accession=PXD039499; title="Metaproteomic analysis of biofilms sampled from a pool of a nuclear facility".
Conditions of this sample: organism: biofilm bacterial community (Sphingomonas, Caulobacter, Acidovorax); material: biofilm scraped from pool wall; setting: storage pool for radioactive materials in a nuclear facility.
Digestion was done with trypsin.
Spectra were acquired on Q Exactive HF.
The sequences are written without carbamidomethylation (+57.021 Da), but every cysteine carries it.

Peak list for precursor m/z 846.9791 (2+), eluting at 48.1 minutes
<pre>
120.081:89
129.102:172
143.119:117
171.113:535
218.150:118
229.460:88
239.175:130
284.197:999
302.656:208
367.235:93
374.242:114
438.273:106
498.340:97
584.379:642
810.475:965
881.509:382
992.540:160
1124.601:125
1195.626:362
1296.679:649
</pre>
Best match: AVLITADQAPEPLGVAK [99%]
Modifications: none | Theoretical neutral mass: 1691.9458 Da | Cleavages seen: 10 of 16 | Observed mass: 1691.944 Da
Peak assignments: 129.10: y1-18, 143.12: a2, 171.11: b2, 218.15: y2, 284.20: b3, 367.24: int(PLGV), 374.24: y4, 438.27: int(PLGVA), 584.38: y6, 810.48: y8, 881.51: y9, 992.54: y10-17, 1124.60: y11, 1195.63: y12, 1296.68: y13